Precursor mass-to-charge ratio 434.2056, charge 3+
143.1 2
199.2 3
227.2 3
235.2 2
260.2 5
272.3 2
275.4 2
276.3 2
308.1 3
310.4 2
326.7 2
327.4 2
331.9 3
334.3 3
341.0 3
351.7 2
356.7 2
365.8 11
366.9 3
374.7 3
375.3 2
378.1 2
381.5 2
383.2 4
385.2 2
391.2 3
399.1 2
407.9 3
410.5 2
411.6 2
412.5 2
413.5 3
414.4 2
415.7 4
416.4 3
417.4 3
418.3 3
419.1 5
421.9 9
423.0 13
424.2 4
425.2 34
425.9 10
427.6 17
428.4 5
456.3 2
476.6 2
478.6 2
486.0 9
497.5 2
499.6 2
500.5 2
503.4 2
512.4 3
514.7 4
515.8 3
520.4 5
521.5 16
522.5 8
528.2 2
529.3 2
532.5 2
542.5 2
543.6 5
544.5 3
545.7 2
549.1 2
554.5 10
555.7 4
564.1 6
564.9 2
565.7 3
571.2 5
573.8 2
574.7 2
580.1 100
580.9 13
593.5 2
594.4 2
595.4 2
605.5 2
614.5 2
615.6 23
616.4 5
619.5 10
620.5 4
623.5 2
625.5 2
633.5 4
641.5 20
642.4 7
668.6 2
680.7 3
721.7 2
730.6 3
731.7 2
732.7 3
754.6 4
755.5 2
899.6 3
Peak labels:
y10++ 580.1
y11++ 615.6
b10++ 521.5
y5 619.5
y2 260.2
y5 13C 620.5
b2 143.1
Call: AADSHISEDDIK, firm, 99%
PTMs: none | Mass error: +0.5 ppm | Bonds covered: 4 of 11 | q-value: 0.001 | Measured neutral mass: 1299.595 Da

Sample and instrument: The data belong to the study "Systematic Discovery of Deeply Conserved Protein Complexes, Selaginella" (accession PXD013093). This sample is of Selaginella moellendorffii origin. The proteins had been digested by trypsin. For these measurements the instrument was Orbitrap Fusion Lumos. Fragment m/z values are accurate only to about 0.5.